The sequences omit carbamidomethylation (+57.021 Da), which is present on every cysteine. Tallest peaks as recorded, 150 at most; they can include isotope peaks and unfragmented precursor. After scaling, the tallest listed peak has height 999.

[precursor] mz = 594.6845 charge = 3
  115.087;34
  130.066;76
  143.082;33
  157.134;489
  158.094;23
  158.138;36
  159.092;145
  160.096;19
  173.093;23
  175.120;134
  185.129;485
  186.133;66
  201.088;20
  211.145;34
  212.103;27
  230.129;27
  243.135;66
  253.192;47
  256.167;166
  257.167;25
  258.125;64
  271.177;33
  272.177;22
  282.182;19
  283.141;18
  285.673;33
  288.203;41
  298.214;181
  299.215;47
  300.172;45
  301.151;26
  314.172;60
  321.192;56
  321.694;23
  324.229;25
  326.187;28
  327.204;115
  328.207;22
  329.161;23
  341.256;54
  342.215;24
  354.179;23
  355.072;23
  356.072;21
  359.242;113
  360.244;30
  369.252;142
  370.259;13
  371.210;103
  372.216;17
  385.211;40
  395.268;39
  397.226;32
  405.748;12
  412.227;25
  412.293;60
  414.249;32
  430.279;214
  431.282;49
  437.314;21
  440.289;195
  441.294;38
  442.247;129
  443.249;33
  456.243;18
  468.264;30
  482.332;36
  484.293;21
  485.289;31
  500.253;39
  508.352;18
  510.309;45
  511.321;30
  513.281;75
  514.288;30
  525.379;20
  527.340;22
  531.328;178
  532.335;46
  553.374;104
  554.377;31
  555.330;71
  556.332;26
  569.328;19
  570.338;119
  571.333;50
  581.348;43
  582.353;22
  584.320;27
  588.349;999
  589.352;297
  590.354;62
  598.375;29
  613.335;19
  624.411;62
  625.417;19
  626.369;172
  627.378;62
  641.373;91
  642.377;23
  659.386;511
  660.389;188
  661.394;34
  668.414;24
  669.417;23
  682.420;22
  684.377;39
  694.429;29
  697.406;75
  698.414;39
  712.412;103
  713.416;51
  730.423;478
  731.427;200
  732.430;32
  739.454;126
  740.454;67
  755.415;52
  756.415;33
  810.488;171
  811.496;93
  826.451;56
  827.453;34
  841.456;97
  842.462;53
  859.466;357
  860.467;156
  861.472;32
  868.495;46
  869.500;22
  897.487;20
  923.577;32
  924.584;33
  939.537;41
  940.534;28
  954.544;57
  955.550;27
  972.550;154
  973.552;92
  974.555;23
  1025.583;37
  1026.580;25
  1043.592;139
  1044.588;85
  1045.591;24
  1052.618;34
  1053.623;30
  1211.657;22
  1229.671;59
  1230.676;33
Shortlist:
1) ALLAALWALEAAGTAALR - 99%
Molecular formula: C82H136N22O22
Matched intensity: 81%
Bond coverage: 16 of 17
Protein match: Deoxyribonuclease-1-like 2 (DNASE1L2, Q92874)
Species: Homo sapiens
Precursor neutral mass: 1781.032 Da
Residues whose order the peaks leave open: A1-L2
Annotated peaks:
ion	m/z
y6	588.349
y7	659.386
a2	157.134
b2	185.129
y8	730.423
y9	859.466
y6 isotope	589.352
y4	430.279
y8 isotope	731.427
b5	440.289
y7 isotope	660.389
b3	298.214
y5	531.328
b8	810.488
int. LAA	256.167
y9 isotope	860.467
y10	972.550
imm(W)	159.092
b4	369.252
y11	1043.592
y1	175.120
int. AALW	442.247
b7	739.454
y6-H2O	570.338
y3	359.242
b6	553.374
int. ALW	371.210
y8-H2O	712.412
y9-H2O	841.456
b8 isotope	811.496
y10 isotope	973.552
y7-H2O	641.373
y11 isotope	1044.588
b7 isotope	740.454
b2 isotope	186.133
int. LE	243.135
int. WA	258.125
y6 2nd isotope	590.354
int. ALE	314.172
a5	412.293
y12	1229.671
y10-H2O	954.544
y7-H2O 2+	321.192
a4	341.256
y9-H2O isotope	842.462
y8-H2O isotope	713.416
y4 isotope	431.282
b3 isotope	299.215
y5 isotope	532.335
int. LW	300.172
y2	288.203
int. ALEA	385.211
int. WALE	500.253
b5 isotope	441.294
y11-H2O	1025.583
a2 isotope	158.138
int. AA-CO	115.087
y7 2nd isotope	661.394
b10	1052.618
int. AALW isotope	443.249
int. AA	143.082
y2-NH3	271.177
b9 isotope	924.584
y12 isotope	1230.676
y6-H2O 2+	285.673
b9	923.577
y8 2nd isotope	732.430
y9 2nd isotope	861.472
b6 isotope	554.377
b10 isotope	1053.623
y3 isotope	360.244
y10-H2O isotope	955.550
int. WA-CO	230.129
int. AAGT	301.151
y11-H2O isotope	1026.580
y3-NH3	342.215
y11 2nd isotope	1045.591
y1-NH3	158.094
y7-H2O isotope	642.377
y10 2nd isotope	974.555
y7-H2O 2+ isotope	321.694
int. TA	173.093
int. LW-CO	272.177
y12-H2O	1211.657
int. LWAL	484.293
int. EA	201.088
a6	525.379
imm(W) isotope	160.096
int. ALW isotope	372.216

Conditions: Biological source: Homo sapiens. Digest: trypsin. The technique used to fragment the peptides was HCD.